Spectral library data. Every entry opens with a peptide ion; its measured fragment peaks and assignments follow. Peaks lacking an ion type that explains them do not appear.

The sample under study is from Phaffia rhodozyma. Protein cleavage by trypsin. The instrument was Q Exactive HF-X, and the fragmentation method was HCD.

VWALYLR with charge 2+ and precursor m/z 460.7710
136.076: I = 9 (imm Y)
158.092: I = 3 (y1-NH3)
159.092: I = 11 (imm W)
175.119: I = 17 (y1)
185.129: I = 2 (int. AL)
230.128: I = 2 (int. WA-CO)
249.159: I = 3 (int. LY-CO)
258.124: I = 3 (int. WA)
258.160: I = 26 (a2)
271.176: I = 5 (y2-NH3)
277.154: I = 3 (int. LY)
286.155: I = 16 (b2)
288.202: I = 3 (y2)
348.192: I = 5 (int. ALY)
357.192: I = 3 (b3)
402.723: I = 5 (y6-NH3++)
434.239: I = 5 (y3-NH3)
451.266: I = 9 (y3)
564.350: I = 19 (y4)
618.360: I = 2 (y5-NH3)
635.387: I = 100 (y5)
821.467: I = 22 (y6)
Confidence in the match: 0.99